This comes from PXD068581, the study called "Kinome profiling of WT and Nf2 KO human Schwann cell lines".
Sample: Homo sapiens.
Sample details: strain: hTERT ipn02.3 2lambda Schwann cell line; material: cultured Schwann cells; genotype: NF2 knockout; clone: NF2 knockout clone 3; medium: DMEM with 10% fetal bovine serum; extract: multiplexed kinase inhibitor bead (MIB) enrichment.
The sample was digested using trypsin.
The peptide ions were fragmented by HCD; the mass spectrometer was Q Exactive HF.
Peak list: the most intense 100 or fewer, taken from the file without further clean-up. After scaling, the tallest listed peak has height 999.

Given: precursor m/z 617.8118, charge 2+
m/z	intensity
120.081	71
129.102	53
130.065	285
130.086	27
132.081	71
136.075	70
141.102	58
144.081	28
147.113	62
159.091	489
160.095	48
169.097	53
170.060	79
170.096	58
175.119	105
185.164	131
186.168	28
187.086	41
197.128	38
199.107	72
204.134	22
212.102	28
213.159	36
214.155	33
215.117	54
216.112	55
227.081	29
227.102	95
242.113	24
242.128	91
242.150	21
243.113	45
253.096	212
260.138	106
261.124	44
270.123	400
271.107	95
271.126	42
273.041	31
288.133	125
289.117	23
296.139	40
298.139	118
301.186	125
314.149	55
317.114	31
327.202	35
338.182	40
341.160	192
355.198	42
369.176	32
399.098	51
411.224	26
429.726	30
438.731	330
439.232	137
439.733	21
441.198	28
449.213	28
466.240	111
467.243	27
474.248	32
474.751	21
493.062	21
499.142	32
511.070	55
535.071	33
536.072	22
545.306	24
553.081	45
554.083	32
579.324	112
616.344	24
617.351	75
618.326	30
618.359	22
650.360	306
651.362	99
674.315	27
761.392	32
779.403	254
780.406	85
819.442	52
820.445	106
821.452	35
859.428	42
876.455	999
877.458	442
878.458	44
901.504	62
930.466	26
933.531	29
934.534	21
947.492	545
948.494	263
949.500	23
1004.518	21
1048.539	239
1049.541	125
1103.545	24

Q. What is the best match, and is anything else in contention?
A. WTAPEAIQYR
Est. probability: 0.99
Could also be: none

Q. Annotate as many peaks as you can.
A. Y immonium = 136.075 | int. AP-CO = 141.102 | W immonium = 159.091 | W immonium+i = 160.095 | int. AP = 169.097 | y1 = 175.119 | int. PE-CO = 199.107 | int. IQ-CO = 214.155 | int. PE = 227.102 | int. IQ = 242.150 | a2 = 260.138 | b2-H2O = 270.123 | b2-H2O+i = 271.126 | b2 = 288.133 | int. APE = 298.139 | y2 = 338.182 | b3-H2O = 341.160 | int. APEA = 369.176 | int. PEAI = 411.224 | y7-H2O(2+) = 429.726 | y7(2+) = 438.731 | y7(2+)+i = 439.232 | y7(2+)+2i = 439.733 | y3-NH3 = 449.213 | y3 = 466.240 | y3+i = 467.243 | y8(2+) = 474.248 | y8(2+)+i = 474.751 | y4 = 579.324 | y5 = 650.360 | y5+i = 651.362 | y6-H2O = 761.392 | y6 = 779.403 | y6+i = 780.406 | y7-NH3 = 859.428 | y7 = 876.455 | y7+i = 877.458 | y7+2i = 878.458 | y8-NH3 = 930.466 | y8 = 947.492 | y8+i = 948.494 | y8+2i = 949.500 | y9 = 1048.539 | y9+i = 1049.541

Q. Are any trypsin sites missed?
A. No.

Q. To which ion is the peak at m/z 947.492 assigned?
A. m/z 947.492 corresponds to y8, i.e. the last 8 residues (APEAIQYR), charge 1+.